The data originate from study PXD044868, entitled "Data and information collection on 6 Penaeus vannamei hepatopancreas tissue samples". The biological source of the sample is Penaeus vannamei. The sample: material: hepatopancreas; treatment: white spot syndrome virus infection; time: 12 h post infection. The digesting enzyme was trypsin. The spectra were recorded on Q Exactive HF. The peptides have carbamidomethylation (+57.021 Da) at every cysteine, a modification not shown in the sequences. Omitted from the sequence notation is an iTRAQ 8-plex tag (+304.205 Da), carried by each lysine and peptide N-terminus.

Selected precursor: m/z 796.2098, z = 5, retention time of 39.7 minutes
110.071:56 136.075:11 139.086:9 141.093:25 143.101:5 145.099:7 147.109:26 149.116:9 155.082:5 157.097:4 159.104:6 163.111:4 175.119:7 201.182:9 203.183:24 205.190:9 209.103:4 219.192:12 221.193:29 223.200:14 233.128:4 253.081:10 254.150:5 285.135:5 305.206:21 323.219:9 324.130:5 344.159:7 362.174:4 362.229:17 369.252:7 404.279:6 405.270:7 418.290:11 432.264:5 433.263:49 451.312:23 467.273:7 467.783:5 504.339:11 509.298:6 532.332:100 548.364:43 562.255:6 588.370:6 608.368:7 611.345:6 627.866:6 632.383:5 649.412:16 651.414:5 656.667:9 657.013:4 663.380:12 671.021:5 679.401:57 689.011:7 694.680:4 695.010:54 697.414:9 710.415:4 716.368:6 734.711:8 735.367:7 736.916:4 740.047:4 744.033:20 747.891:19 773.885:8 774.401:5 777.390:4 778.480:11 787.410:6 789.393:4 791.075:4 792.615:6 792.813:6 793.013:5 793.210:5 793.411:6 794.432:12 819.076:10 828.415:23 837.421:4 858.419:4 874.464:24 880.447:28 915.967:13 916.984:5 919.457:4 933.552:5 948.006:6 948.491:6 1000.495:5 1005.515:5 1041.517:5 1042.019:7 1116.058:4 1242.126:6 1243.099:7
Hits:
1) KGTGSGGTAFDGDAHDFPGVPYTAEHFTPK: highly likely, 90%
Mods: only the fixed ones | Molecular formula: C158[13C]21H266N45[15N]3O54 | Intensity explained: 41% | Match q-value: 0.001 | Residues the ladder does not order: G2-T8, G12-D13, P18-V20, P21-E25, H26-F27
Identified fragments: 110.071: immonium H | 136.075: immonium Y | 254.150: internal PGV | 324.130: internal DAH | 369.252: b_1++ | 451.312: y_1 | 467.273: y_5++ | 548.364: y_2 | 627.866: b_8++ | 632.383: y_3-NH3 | 649.412: y_3 | 656.667: b_15+++ | 663.380: b_9++ | 695.010: b_16+++ | 716.368: y_16+++ | 736.916: b_10++ | 740.047: y_17+++ | 744.033: b_17+++ | 747.891: y_10++ | 778.480: y_4-H2O | 792.615: precursor-H2O^5 | 792.813: precursor-NH3^5 | 793.013: precursor-NH3^5 isotope | 793.210: precursor-NH3^5 2nd isotope | 793.411: precursor-NH3^5 3rd isotope | 794.432: b_11++ | 828.415: b_20+++ | 874.464: y_13++ | 880.447: b_13++ | 915.967: b_14++ | 933.552: y_5 | 948.006: y_14++ | 1005.515: y_15++ | 1042.019: b_16++ | 1242.126: b_20++